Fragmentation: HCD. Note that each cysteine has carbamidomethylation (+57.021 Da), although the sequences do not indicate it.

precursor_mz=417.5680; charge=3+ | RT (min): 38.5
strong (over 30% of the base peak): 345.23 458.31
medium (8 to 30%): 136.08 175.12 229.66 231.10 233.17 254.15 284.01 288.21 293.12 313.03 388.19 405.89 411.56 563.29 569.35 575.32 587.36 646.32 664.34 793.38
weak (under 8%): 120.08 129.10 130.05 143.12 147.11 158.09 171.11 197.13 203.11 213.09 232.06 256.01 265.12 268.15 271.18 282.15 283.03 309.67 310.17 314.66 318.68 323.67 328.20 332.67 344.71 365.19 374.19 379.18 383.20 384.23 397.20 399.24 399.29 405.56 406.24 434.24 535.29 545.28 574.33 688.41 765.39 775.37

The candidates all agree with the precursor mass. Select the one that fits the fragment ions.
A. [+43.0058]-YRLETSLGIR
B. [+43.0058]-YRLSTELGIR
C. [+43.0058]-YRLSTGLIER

Which one? B, [+43.0058]-YRLSTELGIR. Matched ions (b and y): 7 for A, 14 for B and 8 for C.

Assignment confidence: 90%
Interpreted peaks: 345.23 [y3], 458.31 [y4], 793.38 [b6], 563.29 [b4], 664.34 [b5], 587.36 [y5], 136.08 [imm. Y], 175.12 [y1], 388.19 [b6-H2O(2+)], 229.66 [y4(2+)], 231.10 [int TE], 288.21 [y2], 569.35 [y5-H2O], 411.56 [parent-H2O(3+)], 688.41 [y6], 332.67 [b5(2+)], 397.20 [b6(2+)], 323.67 [b5-H2O(2+)], 775.37 [b6-H2O], 344.71 [y6(2+)], 213.09 [int TE-H2O], 171.11 [int LG], 282.15 [b4(2+)], 271.18 [y2-NH3], 158.09 [y1-NH3], 328.20 [y3-NH3], 203.11 [int TE-CO], 143.12 [int LG-CO], 545.28 [b4-H2O]